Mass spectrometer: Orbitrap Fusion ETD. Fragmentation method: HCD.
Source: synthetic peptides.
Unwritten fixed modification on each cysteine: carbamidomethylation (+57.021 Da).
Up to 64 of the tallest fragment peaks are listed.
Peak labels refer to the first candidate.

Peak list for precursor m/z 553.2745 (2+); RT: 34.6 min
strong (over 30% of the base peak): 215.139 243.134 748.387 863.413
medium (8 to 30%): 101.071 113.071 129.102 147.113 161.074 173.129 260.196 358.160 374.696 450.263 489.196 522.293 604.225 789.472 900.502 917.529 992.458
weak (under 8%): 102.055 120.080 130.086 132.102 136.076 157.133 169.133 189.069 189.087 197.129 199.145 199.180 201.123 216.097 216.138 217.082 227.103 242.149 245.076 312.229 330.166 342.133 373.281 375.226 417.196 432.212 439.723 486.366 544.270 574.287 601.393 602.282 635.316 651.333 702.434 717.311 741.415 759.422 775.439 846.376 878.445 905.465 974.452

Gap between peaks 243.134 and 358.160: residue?
A gap of 115.026 fits aspartate (D), residue mass 115.027.

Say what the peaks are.
147.113: y1
260.196: y2
375.226: y3
522.293: y4
651.333: y5
748.387: y6
374.696: y6^2+
863.413: y7
432.212: y7^2+
992.458: y8
243.134: b2
358.160: b3
129.102: y1-18
130.086: y1-17
974.452: y8-18
215.139: a2
330.166: a3
544.270: p-18^2+
217.082: int(ED-28)
227.103: int(PE)
245.076: int(ED)
342.133: int(EDP)
489.196: int(DPEF)
602.282: int(PEFDI)
102.055: Imm-E
120.080: Imm-F
216.138: a2 iso1

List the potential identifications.
LEDPEFDIK
Probability correct: 0.99

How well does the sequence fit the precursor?
Against the calculated m/z of 553.2742, the error is +0.5 ppm.

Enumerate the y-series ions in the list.
y1, y2, y3, y4, y5, y6, y7 and y8.

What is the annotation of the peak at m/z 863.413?
The signal at m/z 863.413 is annotated y7: the last 7 residues (DPEFDIK), charge 1+.

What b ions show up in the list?
b2 and b3.